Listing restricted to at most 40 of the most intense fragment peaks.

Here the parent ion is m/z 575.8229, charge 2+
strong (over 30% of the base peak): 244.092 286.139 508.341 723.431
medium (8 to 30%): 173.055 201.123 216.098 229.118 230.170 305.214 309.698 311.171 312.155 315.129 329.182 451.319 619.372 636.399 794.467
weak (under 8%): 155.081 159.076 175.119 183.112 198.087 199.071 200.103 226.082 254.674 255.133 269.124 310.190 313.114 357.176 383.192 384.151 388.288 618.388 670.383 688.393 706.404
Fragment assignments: 451.319 -> y1, 508.341 -> y2, 636.399 -> y3, 723.431 -> y4, 794.467 -> y5, 229.118 -> b2, 286.139 -> b3, 357.176 -> b4, 618.388 -> y3-H2O, 619.372 -> y3-NH3, 706.404 -> y4-NH3, 201.123 -> a2, 329.182 -> a4, 159.076 -> int AS, 173.055 -> int DG, 198.087 -> int SQ-H2O, 200.103 -> int GAA, 216.098 -> int SQ, 244.092 -> int DGA, 315.129 -> int DGAA, 305.214 -> cleaved tag
Candidate peptides:
* IDGAASQGK[TMTpro] | confident
PTMs: a TMTpro tag on K9
Elemental formula: C42[13C]7H84N12[15N]2O17
Error: -0.2 ppm
Explained intensity: 81%
Bonds covered: 7 of 8
Protein: GTP-binding protein Rheb (Rheb, Q921J2)
Species: Mus musculus
Measured neutral mass: 1149.631 Da
Stretches of unproven order: I1-D2

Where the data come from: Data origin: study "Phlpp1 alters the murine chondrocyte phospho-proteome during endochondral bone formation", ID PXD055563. The sample was sourced from Mus musculus. Digestion: trypsin. Spectrometer: Orbitrap Fusion Lumos.